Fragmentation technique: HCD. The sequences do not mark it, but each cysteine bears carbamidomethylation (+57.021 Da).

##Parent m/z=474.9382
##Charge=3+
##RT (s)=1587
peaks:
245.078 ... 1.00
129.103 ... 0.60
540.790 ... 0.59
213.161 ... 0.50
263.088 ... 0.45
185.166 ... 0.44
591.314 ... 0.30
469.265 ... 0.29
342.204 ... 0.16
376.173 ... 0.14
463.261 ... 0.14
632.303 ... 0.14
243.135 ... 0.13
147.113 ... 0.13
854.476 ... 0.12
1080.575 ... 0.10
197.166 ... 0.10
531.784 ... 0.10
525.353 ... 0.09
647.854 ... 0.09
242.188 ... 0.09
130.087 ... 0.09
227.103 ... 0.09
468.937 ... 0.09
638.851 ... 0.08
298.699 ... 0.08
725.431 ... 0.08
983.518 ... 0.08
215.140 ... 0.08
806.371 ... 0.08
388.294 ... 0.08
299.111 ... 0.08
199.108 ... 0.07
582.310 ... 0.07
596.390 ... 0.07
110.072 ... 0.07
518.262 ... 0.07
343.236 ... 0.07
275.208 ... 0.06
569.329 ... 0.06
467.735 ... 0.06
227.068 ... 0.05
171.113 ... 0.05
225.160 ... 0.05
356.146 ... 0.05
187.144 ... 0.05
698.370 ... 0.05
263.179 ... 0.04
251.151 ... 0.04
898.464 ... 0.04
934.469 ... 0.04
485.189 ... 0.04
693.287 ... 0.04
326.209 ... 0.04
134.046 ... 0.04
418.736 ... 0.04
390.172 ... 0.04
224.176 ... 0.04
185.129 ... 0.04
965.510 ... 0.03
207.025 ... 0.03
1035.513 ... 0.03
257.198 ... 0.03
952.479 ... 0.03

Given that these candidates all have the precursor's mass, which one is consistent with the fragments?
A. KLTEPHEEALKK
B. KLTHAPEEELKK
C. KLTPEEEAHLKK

C

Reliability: confident, 99%
Interpreted peaks: 110.072 [Imm-H], 129.103 [y1-H2O+], 130.087 [y1-NH3+], 147.113 [y1+], 171.113 [internal TP-CO], 187.144 [internal LT-CO], 199.108 [internal TP], 215.140 [internal LT], 224.176 [b2-H2O+], 225.160 [b2-NH3+], 227.103 [internal PE], 242.188 [b2+], 251.151 [internal HL], 257.198 [y2-H2O+], 263.179 [y4++], 275.208 [y2+], 298.699 [y5++], 326.209 [b3-NH3+], 343.236 [b3+], 356.146 [internal PEE], 388.294 [y3+], 418.736 [y7-H2O++], 468.937 [parent-H2O+++], 469.265 [parent-NH3+++], 485.189 [internal PEEE], 518.262 [b9++], 525.353 [y4+], 531.784 [y9-H2O++], 540.790 [y9++], 569.329 [b5+], 582.310 [y10-H2O++], 591.314 [y10++], 596.390 [y5+], 638.851 [b11++], 647.854 [y11++], 693.287 [internal PEEEAH], 698.370 [b6+], 725.431 [y6+], 854.476 [y7+], 898.464 [b8+], 965.510 [y8-H2O+], 983.518 [y8+], 1035.513 [b9+], 1080.575 [y9+]